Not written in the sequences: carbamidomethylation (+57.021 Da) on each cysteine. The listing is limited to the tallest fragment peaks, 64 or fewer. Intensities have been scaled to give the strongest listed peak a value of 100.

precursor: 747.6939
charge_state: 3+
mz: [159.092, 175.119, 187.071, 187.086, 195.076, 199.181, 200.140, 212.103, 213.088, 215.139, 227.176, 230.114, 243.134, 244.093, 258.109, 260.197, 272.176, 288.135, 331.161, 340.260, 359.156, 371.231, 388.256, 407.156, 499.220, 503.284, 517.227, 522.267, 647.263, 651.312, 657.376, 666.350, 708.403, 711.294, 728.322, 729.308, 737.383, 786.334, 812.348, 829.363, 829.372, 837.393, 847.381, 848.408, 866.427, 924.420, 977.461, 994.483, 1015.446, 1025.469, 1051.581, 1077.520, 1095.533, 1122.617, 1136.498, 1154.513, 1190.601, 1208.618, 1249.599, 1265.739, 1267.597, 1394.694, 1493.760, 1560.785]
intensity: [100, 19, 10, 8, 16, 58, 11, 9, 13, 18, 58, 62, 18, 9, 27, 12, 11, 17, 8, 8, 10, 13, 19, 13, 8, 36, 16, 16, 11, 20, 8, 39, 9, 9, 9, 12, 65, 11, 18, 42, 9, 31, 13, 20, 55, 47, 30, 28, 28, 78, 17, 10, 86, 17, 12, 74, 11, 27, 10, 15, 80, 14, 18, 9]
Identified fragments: imm(W) at 159.092 | y9 at 1095.533 | y6 at 737.383 | b2 at 230.114 | y7 at 866.427 | y5 at 666.350 | y4 at 503.284 | y8-NH3 at 977.461 | b9-H2O at 1015.446 | y8 at 994.483 | int. QE at 258.109 | y10 at 1208.618 | y7-H2O at 848.408 | y3 at 388.256 | int. LT at 215.139 | int. TW at 288.135 | y11 at 1394.694 | y3-NH3 at 371.231 | b8 at 847.381 | b2-NH3 at 213.088 | int. YDQ at 407.156 | b7-NH3 at 729.308 | y2 at 260.197 | y10-H2O at 1190.601 | b6 at 647.263 | y9-H2O at 1077.520 | int. TQE at 359.156 | b7-H2O at 728.322 | b2-H2O at 212.103 | b8-H2O at 829.372 | int. DQ at 244.093 | b3 at 331.161
Proposed sequence: TQTSDNVTWLTQEAYDQLK
Probability correct: 99%
Modifications: none
Molecular formula: C97H149N25O36
Calculated mass: 2240.0597 Da
Precursor error: +0.1 ppm
Intensity explained: 52%
Bonds covered: 13 of 18
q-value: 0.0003
From protein: Transcription elongation factor GreA (greA, A0ABY3Z1D4)
Protein positions: 2-20
Residues the ladder does not order: T1-Q2, S4-N6, V7-T8, L18-K19

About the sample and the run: The sample derives from Streptomyces rimosus subsp. rimosus. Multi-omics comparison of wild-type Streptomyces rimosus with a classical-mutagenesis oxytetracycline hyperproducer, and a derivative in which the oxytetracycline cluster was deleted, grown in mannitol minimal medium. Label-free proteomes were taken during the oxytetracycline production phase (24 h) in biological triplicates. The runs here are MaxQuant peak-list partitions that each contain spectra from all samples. The sample: material: cells. Peptides were produced with trypsin as the protease. Instrument of acquisition: Q Exactive HF. Multiply charged fragments may be listed at their singly charged m/z, since the data were charge-deconvoluted.